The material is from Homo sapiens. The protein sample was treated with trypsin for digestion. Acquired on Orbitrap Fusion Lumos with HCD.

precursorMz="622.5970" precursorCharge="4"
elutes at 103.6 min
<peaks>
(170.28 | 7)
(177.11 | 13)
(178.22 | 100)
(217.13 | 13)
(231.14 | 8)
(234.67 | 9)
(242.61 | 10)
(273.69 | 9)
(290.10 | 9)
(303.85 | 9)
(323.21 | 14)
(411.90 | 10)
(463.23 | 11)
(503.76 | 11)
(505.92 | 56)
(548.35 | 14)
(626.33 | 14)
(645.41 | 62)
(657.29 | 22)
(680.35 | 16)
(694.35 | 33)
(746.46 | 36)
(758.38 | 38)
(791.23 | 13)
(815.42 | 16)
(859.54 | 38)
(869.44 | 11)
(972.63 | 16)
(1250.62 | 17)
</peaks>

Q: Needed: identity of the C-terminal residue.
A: R (arginine).

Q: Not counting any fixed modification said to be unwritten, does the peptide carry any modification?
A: Modifications to report: none.

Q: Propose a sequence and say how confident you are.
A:
1) EREQNVLHMLHQILTPFLLR: very strong, 99%

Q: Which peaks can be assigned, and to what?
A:
548.35,y4
645.41,y5
323.21,y5 2+
746.46,y6
859.54,y7
972.63,y8
657.29,b5
869.44,b7
503.76,b8 2+
1250.62,b10
694.35,b11 2+
463.23,b11 3+
758.38,b12 2+
505.92,b12 3+

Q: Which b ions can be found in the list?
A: b5, b7, b8, b10, b11 and b12.

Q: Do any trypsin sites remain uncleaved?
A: 1; cleavage was missed after R2.

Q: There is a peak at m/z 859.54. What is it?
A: For m/z 859.54, the assignment is y7: the last 7 residues (LTPFLLR), charge 1+.